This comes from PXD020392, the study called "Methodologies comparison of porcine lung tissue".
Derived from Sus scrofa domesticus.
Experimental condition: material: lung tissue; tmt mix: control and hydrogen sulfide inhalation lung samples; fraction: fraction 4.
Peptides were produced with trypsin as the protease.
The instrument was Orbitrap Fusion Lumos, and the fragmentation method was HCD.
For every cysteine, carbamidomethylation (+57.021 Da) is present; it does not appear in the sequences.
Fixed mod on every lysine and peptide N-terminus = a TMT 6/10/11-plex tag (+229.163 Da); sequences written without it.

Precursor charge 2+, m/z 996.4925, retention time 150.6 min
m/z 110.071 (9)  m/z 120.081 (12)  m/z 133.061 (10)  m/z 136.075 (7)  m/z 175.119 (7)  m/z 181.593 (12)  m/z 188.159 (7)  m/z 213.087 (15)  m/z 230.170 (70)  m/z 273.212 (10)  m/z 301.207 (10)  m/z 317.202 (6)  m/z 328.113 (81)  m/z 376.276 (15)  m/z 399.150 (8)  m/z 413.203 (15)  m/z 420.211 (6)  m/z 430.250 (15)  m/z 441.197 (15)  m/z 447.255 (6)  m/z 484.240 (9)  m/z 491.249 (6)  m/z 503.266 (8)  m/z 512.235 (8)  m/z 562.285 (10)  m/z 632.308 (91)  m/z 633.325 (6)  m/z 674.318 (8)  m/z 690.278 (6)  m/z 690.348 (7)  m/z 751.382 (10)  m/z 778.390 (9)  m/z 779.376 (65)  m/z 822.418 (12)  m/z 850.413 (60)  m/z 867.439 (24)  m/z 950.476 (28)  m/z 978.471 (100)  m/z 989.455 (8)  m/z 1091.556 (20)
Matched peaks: y(1) +N 133.061, b(1) +A 301.207, b(2) +E 430.250, b(4) +SD 632.308, b(5) +F 779.376, b(6) +A 850.413, b(7) +Q 978.471, b(8) +L 1091.556, a(1) 273.212, a(5) 751.382, a(6) 822.418, a(7) 950.476, internal PD 213.087, internal PDD 328.113, internal LPDD 441.197, internal PDDIA 512.235, Imm-F 120.081, intact tag 230.170
Match: AESDFAQLPDDIAVSAN (prob. 99%)
Theoretical neutral mass: 1990.9687 Da
Precursor mass error: +0.9 ppm
Matched intensity: 76%
Protein match: Neutrophil cytosol factor 4 (NCF4, A0A0B8RTF7)
Location: 11-27
Residues the ladder does not order: S3-D4, P9-A16